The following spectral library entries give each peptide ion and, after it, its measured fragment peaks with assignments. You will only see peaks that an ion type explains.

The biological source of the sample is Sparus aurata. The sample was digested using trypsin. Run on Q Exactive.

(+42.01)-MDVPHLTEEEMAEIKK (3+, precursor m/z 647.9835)
146.063	88	a1
147.112	60	y1
174.058	85	b1
275.207	35	y2
289.084	48	b2
388.290	24	y3
588.370	35	y5
719.411	20	y6
729.367	25	y12²⁺
777.892	100	y13²⁺
884.940	20	y15²⁺
1207.580	37	y10
1320.665	36	y11
Match confidence: 99%

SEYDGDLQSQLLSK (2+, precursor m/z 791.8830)
129.102	39	y1-H2O
136.075	100	imm(Y)
147.113	25	y1
189.087	55	a2
217.081	87	b2
234.144	50	y2
347.228	28	y3
675.401	43	y6
803.460	30	y7
916.545	31	y8
1088.595	37	y10
1203.619	40	y11
Match confidence: 99%